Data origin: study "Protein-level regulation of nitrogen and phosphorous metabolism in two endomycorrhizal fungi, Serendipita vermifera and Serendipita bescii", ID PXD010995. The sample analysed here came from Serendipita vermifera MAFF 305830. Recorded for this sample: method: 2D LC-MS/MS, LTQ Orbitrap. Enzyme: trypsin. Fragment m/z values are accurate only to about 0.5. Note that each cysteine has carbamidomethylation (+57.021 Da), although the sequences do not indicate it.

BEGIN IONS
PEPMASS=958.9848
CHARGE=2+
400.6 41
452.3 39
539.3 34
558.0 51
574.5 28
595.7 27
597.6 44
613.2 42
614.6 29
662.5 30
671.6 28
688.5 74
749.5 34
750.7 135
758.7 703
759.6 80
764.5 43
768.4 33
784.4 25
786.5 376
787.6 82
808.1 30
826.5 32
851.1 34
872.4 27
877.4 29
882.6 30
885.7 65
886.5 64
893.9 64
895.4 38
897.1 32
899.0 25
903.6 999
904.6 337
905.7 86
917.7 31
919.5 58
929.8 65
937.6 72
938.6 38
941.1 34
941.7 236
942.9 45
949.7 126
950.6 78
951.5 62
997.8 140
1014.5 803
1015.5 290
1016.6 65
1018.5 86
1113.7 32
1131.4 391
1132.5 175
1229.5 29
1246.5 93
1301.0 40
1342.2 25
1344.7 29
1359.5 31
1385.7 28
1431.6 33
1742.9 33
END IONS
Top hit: ATNDRLDIDTQTQNVGR, probability 0.99
Modifications: none
Molecular formula: C76H129N27O31
Calculated mass: 1915.9348 Da
Bond coverage: 8 of 16
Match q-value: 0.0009
From protein: Uncharacterized protein (M408DRAFT_21830, A0A0C3B2J6)
Taxon: Serendipita vermifera
Precursor neutral mass: 1915.955 Da
Fragment annotation: 903.6 y8, 452.3 y8^2+, 1018.5 y9, 1131.4 y10, 1246.5 y11, 1359.5 y12, 758.7 y13^2+, 786.5 b7, 1014.5 b9, 1344.7 b12, 1742.9 b16, 784.4 y7-18, 886.5 y8-17, 1113.7 y10-18, 1229.5 y11-17, 768.4 b7-18, 949.7 precursor-18^2+, 787.6 b7 isotope, 904.6 y8 isotope, 1015.5 b9 isotope, 1132.5 y10 isotope